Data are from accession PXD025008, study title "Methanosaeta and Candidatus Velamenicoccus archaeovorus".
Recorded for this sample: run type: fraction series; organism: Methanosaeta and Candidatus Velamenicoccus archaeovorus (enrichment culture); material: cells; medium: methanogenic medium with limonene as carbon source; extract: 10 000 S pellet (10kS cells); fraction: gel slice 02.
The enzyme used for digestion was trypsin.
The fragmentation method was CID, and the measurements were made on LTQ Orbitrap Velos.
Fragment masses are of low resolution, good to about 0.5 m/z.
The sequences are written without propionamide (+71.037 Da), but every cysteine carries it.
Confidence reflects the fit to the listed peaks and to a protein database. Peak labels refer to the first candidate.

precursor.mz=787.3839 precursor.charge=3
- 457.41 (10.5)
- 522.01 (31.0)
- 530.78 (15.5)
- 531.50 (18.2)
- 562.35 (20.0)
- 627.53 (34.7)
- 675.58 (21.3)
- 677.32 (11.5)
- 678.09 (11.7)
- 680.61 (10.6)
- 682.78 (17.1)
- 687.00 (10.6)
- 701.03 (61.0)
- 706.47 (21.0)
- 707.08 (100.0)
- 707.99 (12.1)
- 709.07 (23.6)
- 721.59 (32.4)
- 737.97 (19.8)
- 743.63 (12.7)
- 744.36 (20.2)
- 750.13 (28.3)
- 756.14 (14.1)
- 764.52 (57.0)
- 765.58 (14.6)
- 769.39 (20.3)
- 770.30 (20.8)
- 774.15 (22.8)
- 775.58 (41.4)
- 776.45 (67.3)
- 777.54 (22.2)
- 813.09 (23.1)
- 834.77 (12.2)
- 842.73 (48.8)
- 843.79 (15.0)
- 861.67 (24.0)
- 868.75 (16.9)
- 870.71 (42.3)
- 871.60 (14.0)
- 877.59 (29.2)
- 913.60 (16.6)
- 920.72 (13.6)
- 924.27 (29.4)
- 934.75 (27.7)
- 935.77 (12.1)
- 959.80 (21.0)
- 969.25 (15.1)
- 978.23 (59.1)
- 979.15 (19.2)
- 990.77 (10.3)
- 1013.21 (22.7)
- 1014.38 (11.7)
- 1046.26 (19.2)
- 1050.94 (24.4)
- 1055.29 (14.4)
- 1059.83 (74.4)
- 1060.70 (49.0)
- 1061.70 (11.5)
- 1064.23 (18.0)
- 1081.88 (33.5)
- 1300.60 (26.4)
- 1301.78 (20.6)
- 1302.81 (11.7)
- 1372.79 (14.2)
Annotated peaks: [(562.35, "y6"), (675.58, "y7 +I"), (776.45, "y8 +T"), (913.60, "y9 +H"), (457.41, "y9++"), (530.78, "y10++ +F"), (682.78, "y13++ +TSD"), (756.14, "y14++ +F"), (813.09, "y15++ +N"), (870.71, "y16++ +D"), (934.75, "y17++ +K"), (978.23, "y18++ +S"), (1059.83, "y19++ +Y"), (707.08, "y19+++"), (1300.60, "b11"), (1064.23, "b19++"), (777.54, "y8 13C"), (1301.78, "b11 13C")]
Possible peptides:
  IEYSKDNFTSDFHTIATGVSK, very high, 99%
Molecular formula: C105H158N26O36
Monoisotopic mass: 2359.1332 Da
Precursor error: -1.4 ppm
Cleavages seen: 13 of 20
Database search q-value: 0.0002
Order not fixed by the main ion series: I1-E2, T9-D11, A16-V19, S20-K21